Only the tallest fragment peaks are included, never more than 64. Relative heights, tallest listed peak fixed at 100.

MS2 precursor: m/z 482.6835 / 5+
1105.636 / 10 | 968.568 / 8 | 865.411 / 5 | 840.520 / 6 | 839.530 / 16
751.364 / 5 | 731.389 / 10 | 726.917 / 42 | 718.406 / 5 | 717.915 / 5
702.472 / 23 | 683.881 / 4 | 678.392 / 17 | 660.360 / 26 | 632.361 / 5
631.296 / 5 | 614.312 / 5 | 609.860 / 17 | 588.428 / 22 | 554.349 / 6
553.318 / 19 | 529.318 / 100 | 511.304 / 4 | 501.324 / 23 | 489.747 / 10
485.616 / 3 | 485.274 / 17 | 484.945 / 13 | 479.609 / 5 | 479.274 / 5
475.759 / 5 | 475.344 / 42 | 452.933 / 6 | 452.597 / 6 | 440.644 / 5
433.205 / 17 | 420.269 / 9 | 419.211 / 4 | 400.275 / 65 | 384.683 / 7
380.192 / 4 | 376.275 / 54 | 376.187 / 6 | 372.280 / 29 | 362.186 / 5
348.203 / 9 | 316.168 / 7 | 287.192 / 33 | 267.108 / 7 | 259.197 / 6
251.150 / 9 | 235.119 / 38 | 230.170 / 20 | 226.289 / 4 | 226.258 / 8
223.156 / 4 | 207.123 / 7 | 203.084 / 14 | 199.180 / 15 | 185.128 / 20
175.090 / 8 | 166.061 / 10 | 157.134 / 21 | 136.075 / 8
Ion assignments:
* 376.275 = y1 +K(tmt)
* 475.344 = y2 +V
* 588.428 = y3 +L
* 702.472 = y4 +N
* 839.530 = y5 +H
* 420.269 = y5++
* 968.568 = y6 +E
* 1105.636 = y7 +H
* 553.318 = y7++
* 609.860 = y8++ +L
* 678.392 = y9++ +H
* 452.597 = y9+++
* 726.917 = y10++ +P
* 484.945 = y10+++
* 287.192 = b1 +(tmt)-G
* 400.275 = b2 +L
* 529.318 = b3 +E
* 660.360 = b4 +M
* 731.389 = b5 +A
* 717.915 = y10-H2O++
* 718.406 = y10-NH3++
* 511.304 = b3-H2O
* 259.197 = a1
* 372.280 = a2
* 501.324 = a3
* 632.361 = a4
* 479.274 = precursor-NH3^5
* 157.134 = internal-AL-CO
* 175.090 = internal-MA-CO
* 185.128 = internal-AL
* 203.084 = internal-MA
* 207.123 = internal-PH-CO
* 223.156 = internal-HL-CO
* 235.119 = internal-PH
* 251.150 = internal-HL
* 267.108 = internal-HE
* 316.168 = internal-MAL
* 348.203 = internal-LPH
* 380.192 = internal-LHE
* 751.364 = internal-PHLHEH
* 230.170 = cleaved tag
* 452.933 = y9+++ isotope
Suggested sequence: (tmt)-GLEMALLPHLHEHNLVK(tmt)
Conf.: almost certain
Other possibilities: n/a
Elemental formula: C104[13C]8H183N27[15N]2O27S
Theoretical neutral mass: 2408.3768 Da
Precursor error: +1.8 ppm
Intensity explained: 83%
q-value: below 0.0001
Source protein: Conserved oligomeric Golgi complex subunit 7 (COG7, P83436)
Protein positions: 327-343

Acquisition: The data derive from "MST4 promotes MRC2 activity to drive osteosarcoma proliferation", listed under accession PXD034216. Material from Homo sapiens was analysed. Recorded for this sample: strain: SaOS-2; material: osteosarcoma cells; tmt mix: MST4 overexpression and empty vector control, three replicates each. The peptides result from digestion with trypsin. Run on Orbitrap Fusion, fragmented with HCD.